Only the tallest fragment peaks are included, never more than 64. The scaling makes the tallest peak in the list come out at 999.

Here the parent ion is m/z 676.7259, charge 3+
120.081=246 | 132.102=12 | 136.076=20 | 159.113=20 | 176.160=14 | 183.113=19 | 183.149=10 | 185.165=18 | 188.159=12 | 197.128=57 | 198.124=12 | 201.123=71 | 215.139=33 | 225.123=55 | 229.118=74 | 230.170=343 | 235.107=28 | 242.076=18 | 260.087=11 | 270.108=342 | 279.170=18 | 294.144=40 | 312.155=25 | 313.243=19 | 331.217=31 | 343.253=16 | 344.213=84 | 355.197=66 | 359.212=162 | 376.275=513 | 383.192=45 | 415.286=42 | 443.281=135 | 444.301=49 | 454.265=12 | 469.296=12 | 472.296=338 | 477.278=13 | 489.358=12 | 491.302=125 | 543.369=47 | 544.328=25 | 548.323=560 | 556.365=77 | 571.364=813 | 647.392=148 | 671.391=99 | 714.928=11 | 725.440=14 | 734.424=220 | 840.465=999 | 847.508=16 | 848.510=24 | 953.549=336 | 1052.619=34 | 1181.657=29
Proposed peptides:
1. [+229.1629]-EIVPGDIIEVSVGDK[+229.1629]: 0.99
Modified residues: a TMT 6/10/11-plex tag on the N-terminus and a TMT 6/10/11-plex tag on K15; Matched intensity: 80%; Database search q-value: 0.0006; Measured neutral mass: 2027.156 Da
Marked peaks:
int(VP): 197.128
int(DI-CO): 201.123
int(DI): 229.118
whole tag: 230.170
int(PGD): 270.108
a1: 331.217
b1: 359.212
y1: 376.275
int(PGDI): 383.192
a2: 444.301
b2: 472.296
y2: 491.302
a3: 543.369
y3: 548.323
b3: 571.364
y4: 647.392
b5: 725.440
y5: 734.424
b6: 840.465
b7: 953.549

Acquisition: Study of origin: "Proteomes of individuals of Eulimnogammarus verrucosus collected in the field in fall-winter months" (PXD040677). Sample conditions: organism: Eulimnogammarus verrucosus; material: whole body; setting: lake littoral, field collected. Digest: trypsin. Instrument of acquisition: Q Exactive HF. Peaks come from MaxQuant's processed lists, in which most multiply charged fragments are given as 1+.